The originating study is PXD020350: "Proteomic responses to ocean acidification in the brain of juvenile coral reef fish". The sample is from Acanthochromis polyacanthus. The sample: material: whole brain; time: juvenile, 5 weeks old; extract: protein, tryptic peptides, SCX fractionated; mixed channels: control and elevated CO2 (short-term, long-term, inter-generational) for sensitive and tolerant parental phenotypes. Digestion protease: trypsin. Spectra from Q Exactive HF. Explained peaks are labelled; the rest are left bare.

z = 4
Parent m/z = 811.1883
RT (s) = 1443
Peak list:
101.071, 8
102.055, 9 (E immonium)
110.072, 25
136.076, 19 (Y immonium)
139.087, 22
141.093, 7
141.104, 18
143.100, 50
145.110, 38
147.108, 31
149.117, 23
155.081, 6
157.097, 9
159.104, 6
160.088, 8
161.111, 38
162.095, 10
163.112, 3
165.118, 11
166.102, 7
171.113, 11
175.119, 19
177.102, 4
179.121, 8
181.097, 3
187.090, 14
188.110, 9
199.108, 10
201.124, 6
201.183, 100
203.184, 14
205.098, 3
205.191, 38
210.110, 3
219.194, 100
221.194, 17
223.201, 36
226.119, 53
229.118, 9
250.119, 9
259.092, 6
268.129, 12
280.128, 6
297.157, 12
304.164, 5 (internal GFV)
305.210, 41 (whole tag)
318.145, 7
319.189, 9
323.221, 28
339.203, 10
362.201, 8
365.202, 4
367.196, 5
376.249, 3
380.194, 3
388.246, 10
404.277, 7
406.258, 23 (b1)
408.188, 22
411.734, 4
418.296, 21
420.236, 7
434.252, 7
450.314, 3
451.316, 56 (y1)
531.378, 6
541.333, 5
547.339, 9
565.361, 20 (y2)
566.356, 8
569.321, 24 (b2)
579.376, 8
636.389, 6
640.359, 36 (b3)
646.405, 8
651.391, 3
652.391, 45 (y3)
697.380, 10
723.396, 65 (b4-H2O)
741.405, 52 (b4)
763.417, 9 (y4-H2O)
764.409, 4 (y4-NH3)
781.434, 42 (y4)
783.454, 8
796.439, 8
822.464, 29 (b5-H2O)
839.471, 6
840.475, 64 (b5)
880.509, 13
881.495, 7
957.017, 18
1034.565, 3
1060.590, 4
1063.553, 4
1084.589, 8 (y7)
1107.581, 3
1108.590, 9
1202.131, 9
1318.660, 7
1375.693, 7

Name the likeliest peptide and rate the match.
[iTRAQ8plex]-TYATVPTSVNK[iTRAQ8plex]EEEGFVESNK[iTRAQ8plex] [confident]

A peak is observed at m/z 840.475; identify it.
The ion b5 gives the peak at m/z 840.475; it corresponds to the first 5 residues (TYATV), charge 1+.

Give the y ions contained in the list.
y1, y2, y3, y4 and y7.